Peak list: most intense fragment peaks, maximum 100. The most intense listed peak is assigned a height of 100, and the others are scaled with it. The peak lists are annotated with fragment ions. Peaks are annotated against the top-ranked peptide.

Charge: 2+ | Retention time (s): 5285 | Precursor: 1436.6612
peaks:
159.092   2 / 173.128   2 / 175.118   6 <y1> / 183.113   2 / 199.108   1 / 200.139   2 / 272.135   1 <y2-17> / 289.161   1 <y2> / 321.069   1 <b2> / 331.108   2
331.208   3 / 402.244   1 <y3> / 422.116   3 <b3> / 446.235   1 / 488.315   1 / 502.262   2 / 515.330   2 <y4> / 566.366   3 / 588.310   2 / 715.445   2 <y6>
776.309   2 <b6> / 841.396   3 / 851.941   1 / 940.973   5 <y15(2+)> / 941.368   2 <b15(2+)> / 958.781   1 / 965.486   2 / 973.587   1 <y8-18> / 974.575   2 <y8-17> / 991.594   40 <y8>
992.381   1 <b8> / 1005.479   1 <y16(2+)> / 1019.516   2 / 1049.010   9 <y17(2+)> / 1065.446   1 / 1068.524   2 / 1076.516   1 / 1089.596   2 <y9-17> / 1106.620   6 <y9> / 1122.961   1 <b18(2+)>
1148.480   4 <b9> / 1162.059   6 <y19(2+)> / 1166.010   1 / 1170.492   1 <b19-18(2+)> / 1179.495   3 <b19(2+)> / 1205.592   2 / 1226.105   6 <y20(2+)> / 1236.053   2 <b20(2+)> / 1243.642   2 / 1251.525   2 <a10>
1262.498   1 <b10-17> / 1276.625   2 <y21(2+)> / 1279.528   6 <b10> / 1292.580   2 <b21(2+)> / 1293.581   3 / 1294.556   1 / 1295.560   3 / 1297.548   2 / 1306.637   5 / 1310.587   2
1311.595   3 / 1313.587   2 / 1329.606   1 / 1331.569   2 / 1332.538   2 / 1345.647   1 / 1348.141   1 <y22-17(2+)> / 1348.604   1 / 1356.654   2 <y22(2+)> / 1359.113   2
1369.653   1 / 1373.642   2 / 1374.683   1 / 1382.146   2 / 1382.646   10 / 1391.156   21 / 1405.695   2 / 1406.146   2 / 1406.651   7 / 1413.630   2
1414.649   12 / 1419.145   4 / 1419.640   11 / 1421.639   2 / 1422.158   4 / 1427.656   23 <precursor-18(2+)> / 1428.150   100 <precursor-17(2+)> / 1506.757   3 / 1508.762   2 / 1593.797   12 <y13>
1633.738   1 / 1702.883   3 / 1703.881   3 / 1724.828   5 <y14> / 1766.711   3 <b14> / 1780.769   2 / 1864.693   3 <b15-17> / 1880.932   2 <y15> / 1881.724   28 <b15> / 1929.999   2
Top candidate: C[Carbamidomethyl]C[Carbamidomethyl]TKPESERMPC[Carbamidomethyl]TEDYLSLILNR
Match confidence: confident
Mods: carbamidomethylation on C1, carbamidomethylation on C2 and carbamidomethylation on C12
Precursor error: +1.9 ppm
Share of listed intensity explained: 64%
Bonds covered: 17 of 22
From protein: Albumin (ALB, P02769)
Protein positions: 460-482
Protein's organism: Bos taurus
Precursor neutral mass: 2871.308 Da
Residues whose order the peaks leave open: P5-E6, P11-E14, Y16-L17

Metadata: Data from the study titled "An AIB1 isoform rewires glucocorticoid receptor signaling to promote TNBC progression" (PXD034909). Taxon: Homo sapiens. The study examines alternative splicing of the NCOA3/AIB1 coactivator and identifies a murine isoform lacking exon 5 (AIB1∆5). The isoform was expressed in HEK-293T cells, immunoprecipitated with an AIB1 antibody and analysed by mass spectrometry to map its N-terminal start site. Experimental condition: strain: HEK-293T; material: cells; genotype: transient overexpression of murine AIB1 exon 5 skipped isoform (AIB1∆5); time: 24 h after transfection; treatment: pull-down with anti-AIB1 antibody; extract: AIB1 immunoprecipitate. Digestion of the proteins employed trypsin. Fragmentation was carried out by HCD, with Orbitrap Fusion Lumos as the instrument.